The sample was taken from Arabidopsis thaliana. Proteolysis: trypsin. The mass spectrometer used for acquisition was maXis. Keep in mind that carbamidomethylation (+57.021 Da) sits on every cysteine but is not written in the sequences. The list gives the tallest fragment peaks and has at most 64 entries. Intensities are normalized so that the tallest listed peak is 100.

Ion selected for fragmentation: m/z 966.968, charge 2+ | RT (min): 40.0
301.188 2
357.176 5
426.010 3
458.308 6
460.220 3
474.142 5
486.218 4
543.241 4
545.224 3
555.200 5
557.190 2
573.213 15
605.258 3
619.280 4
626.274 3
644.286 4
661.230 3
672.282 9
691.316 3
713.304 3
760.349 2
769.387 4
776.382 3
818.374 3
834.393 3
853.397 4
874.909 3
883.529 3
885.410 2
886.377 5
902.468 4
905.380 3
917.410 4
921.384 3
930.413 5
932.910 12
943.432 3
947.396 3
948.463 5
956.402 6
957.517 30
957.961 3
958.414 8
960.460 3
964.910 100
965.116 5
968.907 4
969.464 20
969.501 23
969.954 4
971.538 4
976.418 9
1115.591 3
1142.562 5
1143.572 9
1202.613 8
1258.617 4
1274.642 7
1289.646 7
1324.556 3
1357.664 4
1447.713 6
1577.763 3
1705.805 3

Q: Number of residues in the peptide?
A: Length: 18 residues.

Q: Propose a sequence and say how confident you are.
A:
1. VQEEGTSSSAPECIGILR | 99%

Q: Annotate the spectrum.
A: 357.176 (b3) | 458.308 (y4) | 486.218 (b4) | 543.241 (b5) | 626.274 (b6-H2O) | 644.286 (b6) | 713.304 (b7-H2O) | 853.397 (y16++) | 905.380 (b9) | 957.517 (y8) | 957.961 (prec-H2O++) | 958.414 (b10-H2O) | 976.418 (b10) | 1115.591 (y10) | 1202.613 (y11) | 1289.646 (y12) | 1447.713 (y14) | 1705.805 (y16)

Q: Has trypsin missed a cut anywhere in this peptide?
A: No.

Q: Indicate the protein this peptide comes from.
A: Vacuolar protein-sorting-associated protein 11 homolog (VPS11, Q9SJ40), residues 103 to 120; the same sequence is also encoded elsewhere (other genes: 2).

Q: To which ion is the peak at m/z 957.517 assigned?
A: At m/z 957.517 the ion is y8, which denotes the last 8 residues (PECIGILR), charge 1+.

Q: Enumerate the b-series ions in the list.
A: b3, b4, b5, b6, b9 and b10.